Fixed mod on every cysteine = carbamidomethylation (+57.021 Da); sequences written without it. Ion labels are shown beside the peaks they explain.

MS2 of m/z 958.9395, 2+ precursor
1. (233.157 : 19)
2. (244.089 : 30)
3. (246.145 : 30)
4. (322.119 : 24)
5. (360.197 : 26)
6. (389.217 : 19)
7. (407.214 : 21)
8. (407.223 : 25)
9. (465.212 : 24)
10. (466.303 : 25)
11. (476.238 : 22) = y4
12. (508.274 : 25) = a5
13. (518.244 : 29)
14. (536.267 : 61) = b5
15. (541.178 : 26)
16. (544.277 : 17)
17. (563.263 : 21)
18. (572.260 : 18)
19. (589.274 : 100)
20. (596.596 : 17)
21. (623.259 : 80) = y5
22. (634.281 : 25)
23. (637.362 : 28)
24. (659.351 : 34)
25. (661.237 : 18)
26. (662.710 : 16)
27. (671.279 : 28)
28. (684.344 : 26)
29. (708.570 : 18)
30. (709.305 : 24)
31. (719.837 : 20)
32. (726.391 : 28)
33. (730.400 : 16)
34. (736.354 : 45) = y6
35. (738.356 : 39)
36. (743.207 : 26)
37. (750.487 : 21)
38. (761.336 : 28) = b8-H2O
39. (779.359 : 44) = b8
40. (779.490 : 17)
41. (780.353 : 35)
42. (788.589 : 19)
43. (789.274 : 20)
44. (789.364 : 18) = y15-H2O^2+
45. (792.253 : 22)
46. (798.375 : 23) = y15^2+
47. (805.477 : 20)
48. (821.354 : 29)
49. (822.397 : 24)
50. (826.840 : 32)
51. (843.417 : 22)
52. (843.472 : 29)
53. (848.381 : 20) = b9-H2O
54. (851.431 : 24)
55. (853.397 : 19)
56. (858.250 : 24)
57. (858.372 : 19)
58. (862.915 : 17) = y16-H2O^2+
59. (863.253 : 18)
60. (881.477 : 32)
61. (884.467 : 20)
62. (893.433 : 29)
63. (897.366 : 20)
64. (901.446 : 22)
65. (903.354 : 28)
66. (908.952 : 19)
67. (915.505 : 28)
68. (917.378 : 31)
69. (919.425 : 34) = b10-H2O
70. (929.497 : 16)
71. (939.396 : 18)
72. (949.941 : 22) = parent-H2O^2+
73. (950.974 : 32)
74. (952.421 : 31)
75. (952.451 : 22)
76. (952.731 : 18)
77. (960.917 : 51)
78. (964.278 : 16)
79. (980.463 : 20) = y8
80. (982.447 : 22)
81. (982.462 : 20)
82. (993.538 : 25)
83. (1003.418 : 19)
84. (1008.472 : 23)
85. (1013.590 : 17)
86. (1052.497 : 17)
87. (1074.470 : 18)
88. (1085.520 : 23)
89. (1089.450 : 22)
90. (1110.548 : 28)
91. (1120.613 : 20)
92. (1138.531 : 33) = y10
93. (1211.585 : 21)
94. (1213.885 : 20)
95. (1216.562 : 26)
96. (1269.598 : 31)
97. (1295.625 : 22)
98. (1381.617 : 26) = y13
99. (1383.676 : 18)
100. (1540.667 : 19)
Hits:
- SSFLTDGASAMLIM(+15.99)AEEK	very low
Observed mass: 1915.864 Da

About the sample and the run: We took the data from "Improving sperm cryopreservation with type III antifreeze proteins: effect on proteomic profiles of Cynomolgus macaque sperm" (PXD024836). Recorded for this sample: organism: Macaca fascicularis; material: sperm. Cleaved with trypsin. Instrument | timsTOF Pro.